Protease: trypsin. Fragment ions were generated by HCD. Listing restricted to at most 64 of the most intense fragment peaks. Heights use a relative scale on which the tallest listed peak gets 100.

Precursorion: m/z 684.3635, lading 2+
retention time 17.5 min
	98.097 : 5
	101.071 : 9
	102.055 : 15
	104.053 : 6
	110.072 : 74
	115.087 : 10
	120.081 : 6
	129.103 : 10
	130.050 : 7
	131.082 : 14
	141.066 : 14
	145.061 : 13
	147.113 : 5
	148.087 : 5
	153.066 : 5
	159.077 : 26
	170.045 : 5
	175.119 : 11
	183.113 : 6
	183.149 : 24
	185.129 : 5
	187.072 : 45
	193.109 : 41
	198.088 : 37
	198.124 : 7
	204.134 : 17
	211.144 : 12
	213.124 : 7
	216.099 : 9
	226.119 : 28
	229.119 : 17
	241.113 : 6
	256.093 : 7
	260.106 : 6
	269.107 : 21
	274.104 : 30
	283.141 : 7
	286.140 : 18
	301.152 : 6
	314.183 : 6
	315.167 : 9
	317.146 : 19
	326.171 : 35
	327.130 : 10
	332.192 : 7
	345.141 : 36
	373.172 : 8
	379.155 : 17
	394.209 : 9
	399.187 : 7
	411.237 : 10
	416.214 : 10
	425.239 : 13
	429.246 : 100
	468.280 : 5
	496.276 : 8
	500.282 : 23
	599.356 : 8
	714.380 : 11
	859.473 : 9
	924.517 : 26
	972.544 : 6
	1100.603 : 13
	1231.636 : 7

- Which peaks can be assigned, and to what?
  {"147.113": "y1", "204.134": "y2", "332.192": "y3", "429.246": "y4", "500.282": "y5", "599.356": "y6", "714.380": "y7", "924.517": "y9", "159.077": "b2", "216.099": "b3", "345.141": "b4", "129.103": "y1-18", "314.183": "y3-18", "315.167": "y3-17", "411.237": "y4-18", "141.066": "b2-18", "198.088": "b3-18", "327.130": "b4-18", "131.082": "a2", "317.146": "a4", "256.093": "internal-SGE-18", "274.104": "internal-SGE", "283.141": "internal-PQG", "286.140": "internal-GEV", "326.171": "internal-EVP", "373.172": "internal-SGEV", "425.239": "internal-VPLD", "496.276": "internal-PLDVA", "101.071": "imm. Q", "102.055": "imm. E"}

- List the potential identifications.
  ASGEVPLDVAPQGK
Reliability: 0.99
Lower-ranked matches: none close

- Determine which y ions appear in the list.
  y1, y2, y3, y4, y5, y6, y7 and y9.

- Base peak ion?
  The identity of the m/z 429.246 peak is y4: the last 4 residues (PQGK), charge 1+.